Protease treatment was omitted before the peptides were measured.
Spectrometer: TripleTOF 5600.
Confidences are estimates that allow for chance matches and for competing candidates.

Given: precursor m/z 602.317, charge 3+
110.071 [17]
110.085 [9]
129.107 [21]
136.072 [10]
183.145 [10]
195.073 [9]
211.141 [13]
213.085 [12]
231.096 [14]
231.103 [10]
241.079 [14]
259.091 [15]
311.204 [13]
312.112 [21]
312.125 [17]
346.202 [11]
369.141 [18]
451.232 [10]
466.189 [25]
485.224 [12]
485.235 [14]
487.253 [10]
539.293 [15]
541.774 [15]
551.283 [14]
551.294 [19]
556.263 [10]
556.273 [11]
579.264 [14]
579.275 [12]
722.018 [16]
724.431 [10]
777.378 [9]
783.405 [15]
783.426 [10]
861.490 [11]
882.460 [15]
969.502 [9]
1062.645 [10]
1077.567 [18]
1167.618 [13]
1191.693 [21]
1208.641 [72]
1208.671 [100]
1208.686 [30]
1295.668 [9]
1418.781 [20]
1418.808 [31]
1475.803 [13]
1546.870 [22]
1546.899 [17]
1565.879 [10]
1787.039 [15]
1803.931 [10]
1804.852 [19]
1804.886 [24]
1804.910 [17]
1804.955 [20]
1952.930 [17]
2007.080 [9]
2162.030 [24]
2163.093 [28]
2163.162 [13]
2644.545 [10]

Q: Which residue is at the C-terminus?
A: Leucine or isoleucine, symbol L/I.

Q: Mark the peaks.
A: 485.235 is y4+; 556.273 is y5+; 783.405 is y7+; 882.460 is y8+; 1208.671 is y11+; 1418.808 is y13+; 1475.803 is y14+; 1546.870 is y15+; 259.091 is b2+; 241.079 is b2-H2O+; 312.125 is b3-H2O+; 369.141 is b4-H2O+; 466.189 is b5-H2O+; 579.275 is b6-H2O+; 777.378 is b8-H2O+; 231.096 is a2+; 1804.955 is precursor+; 110.071 is imm. H

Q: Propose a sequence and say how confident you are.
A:
  EEAGPLPTKVNLAHSEI (firm, 99%)

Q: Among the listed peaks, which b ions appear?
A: b2.

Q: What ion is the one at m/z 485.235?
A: The ion observed at m/z 485.235 is y4+. It represents the last 4 residues (HSEI), charge 1+.